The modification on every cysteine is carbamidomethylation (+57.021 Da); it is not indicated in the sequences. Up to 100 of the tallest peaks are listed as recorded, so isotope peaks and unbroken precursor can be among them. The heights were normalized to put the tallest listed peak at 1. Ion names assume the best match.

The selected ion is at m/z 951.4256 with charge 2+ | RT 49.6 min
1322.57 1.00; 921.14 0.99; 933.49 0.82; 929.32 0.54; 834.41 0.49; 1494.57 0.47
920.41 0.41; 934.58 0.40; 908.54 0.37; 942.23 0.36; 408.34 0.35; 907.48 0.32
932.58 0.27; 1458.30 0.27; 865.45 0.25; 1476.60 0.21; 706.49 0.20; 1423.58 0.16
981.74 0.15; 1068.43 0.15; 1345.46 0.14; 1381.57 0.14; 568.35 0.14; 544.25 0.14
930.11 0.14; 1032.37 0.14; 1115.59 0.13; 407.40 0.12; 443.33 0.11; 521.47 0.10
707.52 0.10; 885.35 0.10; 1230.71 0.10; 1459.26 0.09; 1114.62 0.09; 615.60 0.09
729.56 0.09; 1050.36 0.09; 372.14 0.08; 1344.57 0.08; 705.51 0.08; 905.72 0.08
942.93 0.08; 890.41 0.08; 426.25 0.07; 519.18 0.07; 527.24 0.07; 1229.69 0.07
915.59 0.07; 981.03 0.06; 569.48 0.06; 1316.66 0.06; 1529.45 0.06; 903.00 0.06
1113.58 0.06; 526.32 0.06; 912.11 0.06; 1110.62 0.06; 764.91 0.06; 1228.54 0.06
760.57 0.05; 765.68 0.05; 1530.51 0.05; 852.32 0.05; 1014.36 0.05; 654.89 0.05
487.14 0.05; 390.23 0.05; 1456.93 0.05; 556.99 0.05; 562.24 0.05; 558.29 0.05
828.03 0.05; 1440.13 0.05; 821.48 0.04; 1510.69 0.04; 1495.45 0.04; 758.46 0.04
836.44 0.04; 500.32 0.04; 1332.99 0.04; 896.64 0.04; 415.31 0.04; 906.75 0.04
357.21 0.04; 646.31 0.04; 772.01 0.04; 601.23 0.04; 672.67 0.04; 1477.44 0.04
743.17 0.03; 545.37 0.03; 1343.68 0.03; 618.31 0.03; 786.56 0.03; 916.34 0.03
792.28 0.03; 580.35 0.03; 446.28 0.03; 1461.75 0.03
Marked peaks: 390.23 -> y4-H2O, 408.34 -> y4, 521.47 -> y5, 562.24 -> b6-H2O, 580.35 -> b6, 618.31 -> y6-H2O, 792.28 -> b8, 834.41 -> y8, 921.14 -> b9, 942.23 -> precursor-H2O++, 981.74 -> y9, 1050.36 -> b10-H2O, 1068.43 -> b10, 1110.62 -> y10, 1322.57 -> y12, 1381.57 -> b13, 1423.58 -> y13, 1476.60 -> b14-H2O, 1477.44 -> b14-H2O isotope, 1494.57 -> b14, 1495.45 -> b14 isotope, 1510.69 -> y14
Likeliest peptide: SCGSSTPDEFPTDIPGTK[+6.0201], probability 99%
PTMs: a heavy SILAC label on K18
Calculated monoisotopic mass: 1900.8456 Da
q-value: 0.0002
Species: Mus musculus
Residues whose order the peaks leave open: S1-S4, P7-D8, P11-D13, P15-K18

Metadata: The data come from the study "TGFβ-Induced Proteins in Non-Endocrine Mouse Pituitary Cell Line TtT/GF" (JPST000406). The sample was obtained from Mus musculus. Recorded for this sample: strain: TtT/GF; material: cultured cells; silac mix: vehicle (light) and TGFβ (heavy); fraction: fraction 2. The protease here was trypsin. Tandem mass spectra were obtained on LTQ Orbitrap. MS2 resolution: low (0.5 m/z tolerance).